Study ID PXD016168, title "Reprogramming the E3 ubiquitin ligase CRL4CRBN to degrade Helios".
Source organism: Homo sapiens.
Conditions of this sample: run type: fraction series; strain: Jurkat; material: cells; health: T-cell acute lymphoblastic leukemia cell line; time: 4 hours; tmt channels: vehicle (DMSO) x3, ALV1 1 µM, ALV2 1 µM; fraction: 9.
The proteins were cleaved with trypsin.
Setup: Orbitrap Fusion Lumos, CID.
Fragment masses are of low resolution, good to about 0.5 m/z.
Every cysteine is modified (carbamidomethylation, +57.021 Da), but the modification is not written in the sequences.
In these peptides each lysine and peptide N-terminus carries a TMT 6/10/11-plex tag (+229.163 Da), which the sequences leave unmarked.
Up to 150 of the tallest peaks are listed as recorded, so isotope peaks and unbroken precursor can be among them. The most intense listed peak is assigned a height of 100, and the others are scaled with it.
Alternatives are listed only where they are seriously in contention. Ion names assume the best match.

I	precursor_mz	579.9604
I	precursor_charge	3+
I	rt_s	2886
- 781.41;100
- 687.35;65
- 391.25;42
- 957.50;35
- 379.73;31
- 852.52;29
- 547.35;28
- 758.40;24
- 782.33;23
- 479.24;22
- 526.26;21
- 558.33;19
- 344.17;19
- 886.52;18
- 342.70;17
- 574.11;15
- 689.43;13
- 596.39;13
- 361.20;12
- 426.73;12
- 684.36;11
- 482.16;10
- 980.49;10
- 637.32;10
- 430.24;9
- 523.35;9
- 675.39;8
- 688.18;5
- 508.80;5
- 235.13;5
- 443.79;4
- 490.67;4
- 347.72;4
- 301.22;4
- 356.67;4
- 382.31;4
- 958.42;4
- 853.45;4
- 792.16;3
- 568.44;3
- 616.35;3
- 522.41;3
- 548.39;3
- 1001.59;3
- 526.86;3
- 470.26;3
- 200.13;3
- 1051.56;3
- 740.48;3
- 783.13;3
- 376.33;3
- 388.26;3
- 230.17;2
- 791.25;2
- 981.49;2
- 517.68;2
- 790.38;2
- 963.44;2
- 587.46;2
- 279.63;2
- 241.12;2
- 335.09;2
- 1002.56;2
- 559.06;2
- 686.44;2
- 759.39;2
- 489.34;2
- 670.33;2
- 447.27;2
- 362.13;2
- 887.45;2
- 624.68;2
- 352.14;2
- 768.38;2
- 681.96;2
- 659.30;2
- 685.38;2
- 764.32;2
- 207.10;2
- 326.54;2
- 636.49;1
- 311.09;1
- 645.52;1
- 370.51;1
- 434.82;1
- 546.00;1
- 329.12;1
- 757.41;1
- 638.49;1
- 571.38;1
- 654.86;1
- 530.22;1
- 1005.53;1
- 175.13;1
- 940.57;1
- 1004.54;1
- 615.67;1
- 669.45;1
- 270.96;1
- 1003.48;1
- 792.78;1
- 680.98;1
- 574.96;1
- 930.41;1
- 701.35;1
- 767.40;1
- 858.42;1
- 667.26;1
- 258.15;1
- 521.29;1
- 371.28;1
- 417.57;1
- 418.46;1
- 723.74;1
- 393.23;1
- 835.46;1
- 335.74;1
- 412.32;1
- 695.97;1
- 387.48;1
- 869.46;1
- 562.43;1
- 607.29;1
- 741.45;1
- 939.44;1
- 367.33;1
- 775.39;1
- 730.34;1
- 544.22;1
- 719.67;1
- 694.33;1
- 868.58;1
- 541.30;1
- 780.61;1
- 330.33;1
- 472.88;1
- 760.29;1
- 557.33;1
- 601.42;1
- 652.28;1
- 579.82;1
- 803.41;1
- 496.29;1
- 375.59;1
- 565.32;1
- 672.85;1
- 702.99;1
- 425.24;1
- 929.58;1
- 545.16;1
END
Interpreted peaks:
mz,ion
301.22,b1
342.70,y4 2+
344.17,y2-NH3 or b4 2+
361.20,y2
362.13,y2 iso1
379.73,b5 2+
391.25,y5 2+
426.73,y6 2+
430.24,b2
443.79,b6 2+
470.26,b7-H2O 2+
479.24,b7 2+
490.67,y7 2+
526.26,y8 2+
547.35,y3
548.39,y3 iso1
558.33,b3
574.11,parent-H2O 3+
596.39,b9 2+
684.36,y4
685.38,y4 iso1
687.35,b4
688.18,b4 iso1
689.43,b10 2+
740.48,b5-H2O
741.45,b5-H2O iso1
758.40,b5
759.39,b5 iso1
781.41,y5
852.52,y6
853.45,y6 iso1
886.52,b6
887.45,b6 iso1
957.50,b7
958.42,b7 iso1
963.44,y7-NH3
980.49,y7
981.49,y7 iso1
1051.56,y8
Likeliest peptide: AEQEAQAPHWWR
Estimated confidence: 0.99
PTMs: only the fixed ones | Monoisotopic mass: 1736.8586 Da | Protein: Large ribosomal subunit protein mL38 (MRPL38, Q96DV4) | Species: Homo sapiens | Precursor neutral mass: 1736.859 Da | Residues whose order the peaks leave open: W11-R12